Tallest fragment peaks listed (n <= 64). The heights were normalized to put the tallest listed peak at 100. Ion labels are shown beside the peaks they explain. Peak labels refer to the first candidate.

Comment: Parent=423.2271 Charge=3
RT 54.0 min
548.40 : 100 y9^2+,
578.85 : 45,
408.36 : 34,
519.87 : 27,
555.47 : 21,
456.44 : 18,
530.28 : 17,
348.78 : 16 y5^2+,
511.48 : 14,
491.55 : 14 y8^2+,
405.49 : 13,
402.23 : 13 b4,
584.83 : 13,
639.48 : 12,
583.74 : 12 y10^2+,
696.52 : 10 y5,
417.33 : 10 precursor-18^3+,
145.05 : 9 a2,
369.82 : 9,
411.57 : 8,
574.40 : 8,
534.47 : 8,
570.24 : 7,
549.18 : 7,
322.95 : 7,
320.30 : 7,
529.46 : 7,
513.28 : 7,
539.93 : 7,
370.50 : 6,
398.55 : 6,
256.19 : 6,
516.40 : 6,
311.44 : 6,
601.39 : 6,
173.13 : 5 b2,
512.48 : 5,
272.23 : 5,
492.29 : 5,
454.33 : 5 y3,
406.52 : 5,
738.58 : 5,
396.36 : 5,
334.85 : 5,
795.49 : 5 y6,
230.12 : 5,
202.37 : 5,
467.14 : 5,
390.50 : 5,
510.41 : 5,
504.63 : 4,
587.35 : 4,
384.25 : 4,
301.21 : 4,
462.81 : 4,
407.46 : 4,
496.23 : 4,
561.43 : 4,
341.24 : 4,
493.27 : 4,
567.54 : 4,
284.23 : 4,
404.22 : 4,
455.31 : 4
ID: TANDAVELH[+57.0215]IK
Match confidence: 0.30
Lower-ranked matches: [+57.0215]-TANDAVELHIK, 0.25; TAND[+57.0215]AVELHIK, 0.15; something else, 0.30
These differ only in where the modification sits.

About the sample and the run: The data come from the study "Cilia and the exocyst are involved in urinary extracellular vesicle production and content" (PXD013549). In terms of species, the sample is from Canis lupus familiaris. The sample: strain: MDCK; material: extracellular vesicles from conditioned medium; medium: MEM with 5% exosome-depleted FBS; extract: ultracentrifugation pellet, tryptic digest. Enzyme: trypsin. Spectrometer: LTQ Orbitrap Elite. Expect fragment mass errors of up to 0.5 m/z.